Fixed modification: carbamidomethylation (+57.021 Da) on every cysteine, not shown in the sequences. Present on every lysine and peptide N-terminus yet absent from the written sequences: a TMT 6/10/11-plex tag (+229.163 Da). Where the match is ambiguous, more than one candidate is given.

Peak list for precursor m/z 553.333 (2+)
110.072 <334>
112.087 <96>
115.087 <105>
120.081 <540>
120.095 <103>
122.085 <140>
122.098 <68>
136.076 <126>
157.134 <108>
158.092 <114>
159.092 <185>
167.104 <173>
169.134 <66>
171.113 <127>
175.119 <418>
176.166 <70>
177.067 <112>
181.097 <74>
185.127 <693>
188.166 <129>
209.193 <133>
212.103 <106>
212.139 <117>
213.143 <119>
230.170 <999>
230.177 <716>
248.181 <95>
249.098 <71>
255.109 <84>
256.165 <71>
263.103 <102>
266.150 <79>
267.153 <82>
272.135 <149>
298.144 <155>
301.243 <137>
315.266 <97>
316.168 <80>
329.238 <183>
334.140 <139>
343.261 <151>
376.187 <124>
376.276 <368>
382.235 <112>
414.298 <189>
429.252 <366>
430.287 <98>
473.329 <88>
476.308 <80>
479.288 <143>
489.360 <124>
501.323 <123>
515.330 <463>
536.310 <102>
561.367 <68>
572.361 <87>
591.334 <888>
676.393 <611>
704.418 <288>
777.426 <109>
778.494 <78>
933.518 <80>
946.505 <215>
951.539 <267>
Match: VFDLLNR (very likely)
PTMs: only the fixed ones; Calculated monoisotopic mass: 1104.6494 Da; Intensity explained: 36%; Bonds covered: 5 of 6; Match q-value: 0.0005; Species: Homo sapiens; Order not shown by the fragments: L5-N6
Annotated peaks: 112.087 = immonium R-NH3, 120.081 = immonium F, 158.092 = y1-NH3, 175.119 = y1, 230.170 = cleaved tag, 272.135 = y2-NH3, 301.243 = a1, 329.238 = b1, 376.187 = int. FDL, 476.308 = b2, 515.330 = y4, 591.334 = b3, 704.418 = b4, 777.426 = y6

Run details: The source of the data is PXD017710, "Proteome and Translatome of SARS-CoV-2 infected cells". The sample was taken from Homo sapiens. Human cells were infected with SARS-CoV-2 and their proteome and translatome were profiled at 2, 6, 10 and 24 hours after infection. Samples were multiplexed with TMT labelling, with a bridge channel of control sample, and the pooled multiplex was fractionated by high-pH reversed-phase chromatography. Protein cleavage by trypsin. Mass spectrometer Q Exactive HF, fragmentation HCD.